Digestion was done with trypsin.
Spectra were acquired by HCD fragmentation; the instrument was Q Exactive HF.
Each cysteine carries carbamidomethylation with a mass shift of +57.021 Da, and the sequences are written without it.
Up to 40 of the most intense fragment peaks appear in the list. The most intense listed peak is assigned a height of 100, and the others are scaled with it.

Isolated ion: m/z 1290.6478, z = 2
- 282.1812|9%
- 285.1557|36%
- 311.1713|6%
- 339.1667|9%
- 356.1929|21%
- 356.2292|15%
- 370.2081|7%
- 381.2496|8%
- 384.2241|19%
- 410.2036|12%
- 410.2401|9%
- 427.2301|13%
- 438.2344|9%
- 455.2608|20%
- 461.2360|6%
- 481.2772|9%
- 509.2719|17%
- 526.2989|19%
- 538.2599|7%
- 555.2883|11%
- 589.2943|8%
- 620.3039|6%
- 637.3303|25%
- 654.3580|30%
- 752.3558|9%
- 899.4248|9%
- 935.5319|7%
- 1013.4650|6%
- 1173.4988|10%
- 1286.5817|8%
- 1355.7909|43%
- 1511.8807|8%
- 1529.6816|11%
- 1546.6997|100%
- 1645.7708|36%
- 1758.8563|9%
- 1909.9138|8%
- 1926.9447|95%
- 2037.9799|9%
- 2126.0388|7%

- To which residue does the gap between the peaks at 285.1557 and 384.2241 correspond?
  Spacing 99.0684 -> valine (V), residue mass 99.0684.

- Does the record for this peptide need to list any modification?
  None to report.

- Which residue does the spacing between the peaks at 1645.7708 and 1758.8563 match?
  A difference of 113.0855 is observed; it matches leucine or isoleucine (L/I), residue mass 113.0841.

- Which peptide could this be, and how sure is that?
  VANVAAQPAIVPYLCNFYQANEK
Estimated probability: 99%

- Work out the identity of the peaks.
  461.2360 [y4]; 589.2943 [y5 +Q]; 752.3558 [y6 +Y]; 899.4248 [y7 +F]; 1013.4650 [y8 +N]; 1173.4988 [y9 +C]; 1286.5817 [y10 +L]; 1546.6997 [y12 +PY]; 1645.7708 [y13 +V]; 1758.8563 [y14 +I]; 1926.9447 [y16 +PA]; 2126.0388 [y18 +AQ]; 285.1557 [b3 +VAN]; 384.2241 [b4 +V]; 455.2608 [b5 +A]; 526.2989 [b6 +A]; 654.3580 [b7 +Q]; 935.5319 [b10 +PAI]; 1529.6816 [y12-NH3]; 1909.9138 [y16-NH3]; 2037.9799 [y17-NH3]; 438.2344 [b5-NH3]; 509.2719 [b6-NH3]; 637.3303 [b7-NH3]; 356.2292 [a4]; 282.1812 [PAI internal]; 356.1929 [ANVA internal]; 370.2081 [VAAQ internal]; 381.2496 [PAIV internal]; 410.2401 [QPAI internal]

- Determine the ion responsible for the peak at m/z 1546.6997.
  The peak at m/z 1546.6997 is assigned to y12, which represents the last 12 residues (PYLCNFYQANEK), charge 1+.